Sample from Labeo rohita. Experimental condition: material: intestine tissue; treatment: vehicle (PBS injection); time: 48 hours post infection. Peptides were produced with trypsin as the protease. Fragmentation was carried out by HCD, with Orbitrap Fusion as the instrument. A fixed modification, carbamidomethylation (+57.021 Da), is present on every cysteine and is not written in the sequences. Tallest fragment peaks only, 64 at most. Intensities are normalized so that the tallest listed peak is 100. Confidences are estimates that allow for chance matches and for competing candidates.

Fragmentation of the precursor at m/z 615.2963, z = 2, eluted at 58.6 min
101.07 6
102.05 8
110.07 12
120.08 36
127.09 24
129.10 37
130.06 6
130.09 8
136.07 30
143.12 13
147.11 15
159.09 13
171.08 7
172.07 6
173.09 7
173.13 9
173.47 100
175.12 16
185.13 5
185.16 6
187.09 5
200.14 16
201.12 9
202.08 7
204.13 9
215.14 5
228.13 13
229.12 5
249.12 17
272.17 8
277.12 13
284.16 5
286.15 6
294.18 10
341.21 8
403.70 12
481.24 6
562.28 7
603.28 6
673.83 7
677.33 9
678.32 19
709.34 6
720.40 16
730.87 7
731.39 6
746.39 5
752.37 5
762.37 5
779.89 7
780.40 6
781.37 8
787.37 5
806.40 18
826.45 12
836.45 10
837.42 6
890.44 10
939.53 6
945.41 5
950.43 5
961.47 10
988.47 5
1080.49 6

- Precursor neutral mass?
  Take the m/z, subtract 1.00728, multiply what remains by 2, and you get 1228.578 Da.

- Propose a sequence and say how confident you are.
  EFFPFDKDGK
Confidence in the match: confident

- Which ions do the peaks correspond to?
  {"y(1) +K": 147.11, "y(2) +G": 204.13, "y(5) +DKD": 562.28, "y(6) +F": 709.34, "y(7) +P": 806.40, "y(7)++": 403.70, "b(2) +EF": 277.12, "y(1)-H2O": 129.10, "y(1)-NH3": 130.09, "a(1)": 102.05, "a(2)": 249.12, "int(PFDKD)": 603.28, "imm F": 120.08}

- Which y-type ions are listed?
  y1, y2, y5, y6 and y7.

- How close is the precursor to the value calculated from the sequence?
  m/z calculated: 615.2955. Resulting error: +1.3 ppm.

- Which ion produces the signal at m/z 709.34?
  m/z 709.34 is identified as y(6), representing the last 6 residues (FDKDGK), charge 1+.